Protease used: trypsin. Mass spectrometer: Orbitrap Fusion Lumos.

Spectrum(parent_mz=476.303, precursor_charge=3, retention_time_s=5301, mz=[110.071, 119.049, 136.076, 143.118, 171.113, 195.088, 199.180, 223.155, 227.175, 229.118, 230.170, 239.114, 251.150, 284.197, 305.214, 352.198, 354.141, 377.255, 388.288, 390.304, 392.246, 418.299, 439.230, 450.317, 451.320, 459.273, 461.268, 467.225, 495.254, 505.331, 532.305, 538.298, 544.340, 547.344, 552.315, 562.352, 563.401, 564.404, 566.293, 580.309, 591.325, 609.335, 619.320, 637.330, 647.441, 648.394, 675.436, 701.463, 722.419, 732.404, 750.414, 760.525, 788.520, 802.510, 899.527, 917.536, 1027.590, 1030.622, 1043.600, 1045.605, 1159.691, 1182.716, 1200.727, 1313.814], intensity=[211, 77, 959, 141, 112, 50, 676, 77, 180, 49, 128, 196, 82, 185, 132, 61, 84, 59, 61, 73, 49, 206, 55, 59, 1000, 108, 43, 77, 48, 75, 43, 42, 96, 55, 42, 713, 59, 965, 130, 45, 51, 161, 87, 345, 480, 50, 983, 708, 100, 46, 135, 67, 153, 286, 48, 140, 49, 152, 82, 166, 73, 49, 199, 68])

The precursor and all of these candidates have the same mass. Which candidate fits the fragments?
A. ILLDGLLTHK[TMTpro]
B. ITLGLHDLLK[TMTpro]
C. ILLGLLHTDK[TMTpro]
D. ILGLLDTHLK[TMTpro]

Answer: D
In terms of matched b and y ions, the counts are 5 for A, 4 for B, 7 for C and 11 for D.

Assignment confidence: 99%
Labelled peaks: 451.320 (y1), 564.404 (y2), 701.463 (y3), 802.510 (y4), 917.536 (y5), 459.273 (y5^2), 1030.622 (y6), 1200.727 (y8), 1313.814 (y9), 227.175 (b2), 284.197 (b3), 899.527 (y5-H2O), 1182.716 (y8-H2O), 199.180 (a2), 143.118 (int LG-CO), 171.113 (int LG), 223.155 (int HL-CO), 229.118 (int LD), 239.114 (int TH), 251.150 (int HL), 352.198 (int THL), 354.141 (int DTH), 467.225 (int LDTH), 110.071 (imm H), 305.214 (intact tag)